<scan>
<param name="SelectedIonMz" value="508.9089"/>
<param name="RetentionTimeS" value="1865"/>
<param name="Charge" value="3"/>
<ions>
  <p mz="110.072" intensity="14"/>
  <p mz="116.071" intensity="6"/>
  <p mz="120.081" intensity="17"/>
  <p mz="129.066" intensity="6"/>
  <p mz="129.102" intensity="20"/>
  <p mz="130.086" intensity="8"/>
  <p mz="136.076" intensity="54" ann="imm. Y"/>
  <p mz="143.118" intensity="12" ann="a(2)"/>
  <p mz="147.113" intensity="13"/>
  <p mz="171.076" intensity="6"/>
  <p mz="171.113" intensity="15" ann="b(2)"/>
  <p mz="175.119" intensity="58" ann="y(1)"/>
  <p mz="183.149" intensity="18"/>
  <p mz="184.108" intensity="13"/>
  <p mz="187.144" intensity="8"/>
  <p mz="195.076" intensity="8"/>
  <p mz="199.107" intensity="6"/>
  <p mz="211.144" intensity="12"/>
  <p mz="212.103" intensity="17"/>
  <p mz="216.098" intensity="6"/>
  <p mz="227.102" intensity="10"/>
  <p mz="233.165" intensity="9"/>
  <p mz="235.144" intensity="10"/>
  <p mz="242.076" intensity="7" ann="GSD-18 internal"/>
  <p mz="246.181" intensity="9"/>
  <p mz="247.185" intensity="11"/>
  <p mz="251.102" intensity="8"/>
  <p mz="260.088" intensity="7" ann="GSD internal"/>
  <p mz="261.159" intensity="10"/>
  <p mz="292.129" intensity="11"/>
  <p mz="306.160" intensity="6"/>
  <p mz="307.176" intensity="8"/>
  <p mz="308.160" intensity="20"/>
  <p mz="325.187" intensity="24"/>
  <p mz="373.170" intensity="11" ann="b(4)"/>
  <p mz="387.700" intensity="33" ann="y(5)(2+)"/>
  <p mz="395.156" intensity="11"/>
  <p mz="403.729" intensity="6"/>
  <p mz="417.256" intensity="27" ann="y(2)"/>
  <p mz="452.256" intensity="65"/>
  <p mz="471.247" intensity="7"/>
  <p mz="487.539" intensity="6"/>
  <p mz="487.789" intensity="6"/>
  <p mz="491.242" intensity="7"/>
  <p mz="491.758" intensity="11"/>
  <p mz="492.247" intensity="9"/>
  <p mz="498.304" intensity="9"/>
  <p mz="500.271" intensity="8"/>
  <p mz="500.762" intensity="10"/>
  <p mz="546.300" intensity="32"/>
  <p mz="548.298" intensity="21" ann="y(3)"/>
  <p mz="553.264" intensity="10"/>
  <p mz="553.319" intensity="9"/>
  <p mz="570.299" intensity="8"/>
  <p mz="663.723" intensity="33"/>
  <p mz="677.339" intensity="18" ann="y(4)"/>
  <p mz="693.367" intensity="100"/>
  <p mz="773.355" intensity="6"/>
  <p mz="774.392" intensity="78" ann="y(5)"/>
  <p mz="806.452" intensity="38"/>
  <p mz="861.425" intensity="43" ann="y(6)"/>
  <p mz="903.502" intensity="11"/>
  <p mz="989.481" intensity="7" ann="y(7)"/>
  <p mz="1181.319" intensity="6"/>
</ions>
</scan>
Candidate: LGSDYQSPEMK[GG]R (very strong)
PTMs: a diglycine remnant of ubiquitin on K11 | Elemental formula: C63H101N19O23S | Monoisotopic mass: 1523.7038 Da | Error: +0.7 ppm | Cleavages seen: 9 of 11 | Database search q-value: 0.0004 | From protein: Phosphate transporter (A0A0F7SWZ6) | Residues: 17-28 | Species: Phaffia rhodozyma

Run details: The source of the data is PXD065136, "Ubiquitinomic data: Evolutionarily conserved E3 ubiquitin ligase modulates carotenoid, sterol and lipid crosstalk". Source organism: Phaffia rhodozyma. The sample: strain: CBS 6938; genotype: wild type; material: cells; time: 12 h culture; extract: K-ε-GG ubiquitin remnant peptide enrichment. Enzyme used for proteolysis: trypsin. MS2 spectra: HCD, acquired on Q Exactive HF-X.